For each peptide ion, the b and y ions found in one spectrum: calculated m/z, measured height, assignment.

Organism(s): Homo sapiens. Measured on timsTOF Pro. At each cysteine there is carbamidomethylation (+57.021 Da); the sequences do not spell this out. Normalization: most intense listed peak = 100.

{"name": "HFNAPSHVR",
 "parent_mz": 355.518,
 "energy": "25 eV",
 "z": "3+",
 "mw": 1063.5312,
 "moz": [274.187, 285.135, 399.178, 411.246, 470.215, 498.278, 595.331, 654.299, 666.368, 780.411],
 "rel": [75, 59, 82, 55, 67, 100, 47, 88, 33, 13],
 "ann": ["y2", "b2", "b3", "y3", "b4", "y4", "y5", "b6", "y6", "y7"]}

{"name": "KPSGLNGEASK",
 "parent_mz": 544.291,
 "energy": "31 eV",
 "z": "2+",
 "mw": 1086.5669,
 "moz": [234.145, 305.182, 434.225, 483.293, 491.246, 597.336, 605.289, 654.357, 775.394, 783.400, 862.427, 959.479],
 "rel": [68, 69, 54, 37, 38, 39, 15, 56, 75, 52, 51, 100],
 "ann": ["y2", "y3", "y4", "b5", "y5", "b6", "y6", "b7", "y8", "b8", "y9", "y10"]}

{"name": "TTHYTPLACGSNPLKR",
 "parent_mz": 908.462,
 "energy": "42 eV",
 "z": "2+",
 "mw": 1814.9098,
 "moz": [303.214, 340.162, 416.298, 503.225, 513.351, 604.273, 627.394, 701.325, 714.426, 771.447, 814.409, 885.446, 931.478, 1002.515, 1045.477, 1212.652, 1303.574, 1313.699, 1476.763],
 "rel": [4, 45, 8, 81, 4, 100, 19, 4, 22, 29, 16, 14, 20, 9, 14, 18, 4, 4, 11],
 "ann": ["y2", "b3", "y3", "b4", "y4", "b5", "y5", "b6", "y6", "y7", "b7", "b8", "y8", "y9", "b9", "y11", "b12", "y12", "y13"]}

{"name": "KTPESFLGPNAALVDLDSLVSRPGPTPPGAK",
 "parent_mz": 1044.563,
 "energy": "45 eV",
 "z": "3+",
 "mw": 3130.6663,
 "moz": [372.224, 411.229, 456.245, 469.277, 570.325, 607.314, 682.388, 713.390, 770.904, 803.430, 821.452, 860.451, 960.033, 995.552, 1034.552, 1064.585, 1071.547, 1088.092, 1136.618, 1156.118, 1165.129, 1332.206, 1363.769, 1478.796],
 "rel": [14, 62, 41, 80, 43, 66, 47, 100, 84, 48, 52, 48, 44, 46, 54, 52, 63, 80, 71, 37, 68, 66, 14, 53],
 "ann": ["y4", "y9^2", "b4", "y5", "y6", "b12^2", "y14^2", "b14^2", "b15^2", "b7", "y9", "b8", "y19^2", "y20^2", "b20^2", "y11", "b10", "y22^2", "y23^2", "b22^2", "y24^2", "b26^2", "y14", "y15"]}

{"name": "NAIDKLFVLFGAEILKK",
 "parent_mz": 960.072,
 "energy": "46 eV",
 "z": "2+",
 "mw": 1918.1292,
 "moz": [275.208, 299.171, 388.292, 414.198, 501.376, 542.293, 630.419, 655.377, 701.456, 758.477, 802.446, 901.514, 905.545, 1018.630, 1117.698, 1161.667, 1218.688, 1264.766],
 "rel": [71, 35, 35, 67, 38, 53, 40, 98, 100, 45, 26, 57, 60, 47, 28, 42, 12, 47],
 "ann": ["y2", "b3", "y3", "b4", "y4", "b5", "y5", "b6", "y6", "y7", "b7", "b8", "y8", "y9", "y10", "b10", "b11", "y11"]}

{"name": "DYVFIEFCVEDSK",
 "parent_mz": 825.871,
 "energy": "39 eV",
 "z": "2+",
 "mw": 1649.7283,
 "moz": [234.145, 279.098, 349.172, 378.166, 478.214, 525.234, 577.283, 638.318, 737.313, 767.361, 884.382, 1013.424, 1126.509, 1273.577, 1372.645],
 "rel": [26, 57, 28, 100, 45, 46, 33, 7, 33, 14, 39, 25, 35, 17, 13],
 "ann": ["y2", "b2", "y3", "b3", "y4", "b4", "y5", "b5", "y6", "b6", "y7", "y8", "y9", "y10", "y11"]}

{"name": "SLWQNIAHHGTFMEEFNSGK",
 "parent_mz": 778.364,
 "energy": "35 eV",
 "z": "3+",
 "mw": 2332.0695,
 "moz": [204.134, 291.166, 387.203, 405.209, 515.261, 544.275, 552.278, 572.786, 623.310, 623.774, 629.304, 681.320, 692.304, 696.844, 742.388, 760.833, 762.364, 796.352, 810.363, 852.894, 891.407, 909.915, 941.403, 950.484, 964.941, 973.944, 1065.479, 1066.984, 1087.543, 1088.472, 1093.989, 1189.519, 1246.541, 1383.600],
 "rel": [55, 50, 53, 47, 20, 63, 49, 69, 60, 38, 20, 44, 54, 45, 37, 90, 95, 11, 24, 55, 31, 47, 41, 11, 44, 100, 78, 59, 24, 31, 65, 65, 10, 22],
 "ann": ["y2", "y3", "b3", "y4", "b4", "b9^2", "y5", "b10^2", "b11^2", "y11^2", "b5", "y6", "y12^2", "b12^2", "b6", "y13^2", "b13^2", "y14^2", "y7", "y15^2", "b15^2", "y16^2", "y8", "b8", "b16^2", "y17^2", "b18^2", "y18^2", "b9", "y9", "b19^2", "y10", "y11", "y12"]}

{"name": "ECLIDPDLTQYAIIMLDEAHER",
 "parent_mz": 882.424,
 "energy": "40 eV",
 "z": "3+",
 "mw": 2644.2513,
 "moz": [290.081, 403.165, 435.209, 500.729, 512.258, 516.249, 557.271, 613.814, 631.276, 641.300, 649.332, 730.864, 756.327, 869.411, 956.439, 1000.452, 1007.999, 1065.512, 1113.536, 1122.054, 1178.596, 1226.620, 1297.657],
 "rel": [35, 45, 100, 44, 33, 38, 24, 34, 63, 49, 22, 86, 11, 40, 48, 49, 24, 40, 24, 57, 24, 10, 11],
 "ann": ["b2", "b3", "y7^2", "y8^2", "y4", "b4", "y9^2", "y10^2", "b5", "y5", "y11^2", "y12^2", "y6", "y7", "b8", "y8", "y17^2", "y18^2", "y9", "y19^2", "y20^2", "y10", "y11"]}

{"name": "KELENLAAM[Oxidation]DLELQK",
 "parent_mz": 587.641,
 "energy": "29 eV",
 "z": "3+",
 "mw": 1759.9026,
 "moz": [258.145, 371.229, 388.255, 482.244, 566.271, 614.314, 630.382, 631.326, 687.334, 752.390, 816.911, 1373.662],
 "rel": [31, 49, 45, 26, 63, 37, 100, 17, 22, 8, 72, 17],
 "ann": ["b2", "b3", "y3", "y8^2", "b10^2", "b5", "y5", "y11^2", "b12^2", "y13^2", "y14^2", "b12"]}

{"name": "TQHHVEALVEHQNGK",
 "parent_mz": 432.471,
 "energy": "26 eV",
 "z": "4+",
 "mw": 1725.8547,
 "moz": [292.151, 302.154, 318.177, 367.172, 402.193, 446.236, 458.735, 498.267, 504.231, 583.295, 603.300, 680.852, 705.350, 712.337, 732.342, 803.379, 811.406, 916.464, 924.490, 995.527],
 "rel": [19, 100, 19, 50, 35, 20, 60, 35, 29, 73, 8, 27, 54, 50, 8, 16, 36, 42, 8, 42],
 "ann": ["y5^2", "b5^2", "y3", "b3", "b7^2", "y4", "b8^2", "y9^2", "b4", "y5", "b5", "y12^2", "b12^2", "y6", "b6", "b7", "y7", "b8", "y8", "y9"]}

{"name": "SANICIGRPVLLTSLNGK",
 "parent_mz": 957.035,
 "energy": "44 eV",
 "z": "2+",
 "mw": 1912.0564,
 "moz": [318.177, 386.203, 431.261, 518.293, 546.234, 619.341, 732.425, 845.509, 872.441, 944.578, 1482.810],
 "rel": [96, 35, 86, 29, 53, 100, 60, 31, 15, 39, 15],
 "ann": ["y3", "b4", "y4", "y5", "b5", "y6", "y7", "y8", "b8", "y9", "b14"]}

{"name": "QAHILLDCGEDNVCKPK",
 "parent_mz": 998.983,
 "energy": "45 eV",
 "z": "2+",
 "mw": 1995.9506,
 "moz": [244.166, 337.162, 372.261, 450.246, 532.291, 563.330, 631.360, 676.414, 745.403, 791.441, 860.429, 989.472, 1046.494, 1137.536, 1206.524, 1321.551, 1366.606, 1434.635, 1465.674, 1547.719, 1660.803],
 "rel": [65, 81, 56, 72, 51, 100, 56, 58, 61, 12, 48, 59, 23, 62, 11, 42, 36, 26, 14, 57, 11],
 "ann": ["y2", "b3", "y3", "b4", "y4", "b5", "y5", "b6", "y6", "b7", "y7", "y8", "y9", "b10", "y10", "y11", "b12", "y12", "b13", "y13", "y14"]}

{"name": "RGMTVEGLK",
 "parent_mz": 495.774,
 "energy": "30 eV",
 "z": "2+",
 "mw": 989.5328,
 "moz": [260.197, 317.218, 345.170, 446.218, 446.261, 545.286, 674.329, 731.350, 777.417, 834.439, 844.435],
 "rel": [38, 38, 71, 25, 26, 76, 77, 100, 8, 36, 14],
 "ann": ["y2", "y3", "b3", "b4", "y4", "b5", "b6", "b7", "y7", "y8", "b8"]}

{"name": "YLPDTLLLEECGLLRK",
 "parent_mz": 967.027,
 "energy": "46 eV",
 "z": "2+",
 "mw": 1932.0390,
 "moz": [277.155, 303.214, 374.207, 416.298, 489.234, 529.382, 586.404, 590.282, 703.366, 746.434, 816.450, 875.477, 1004.519, 1117.603, 1230.688, 1404.672],
 "rel": [46, 26, 100, 12, 33, 12, 43, 29, 92, 14, 26, 77, 31, 83, 42, 13],
 "ann": ["b2", "y2", "b3", "y3", "b4", "y4", "y5", "b5", "b6", "y6", "b7", "y7", "y8", "y9", "y10", "b12"]}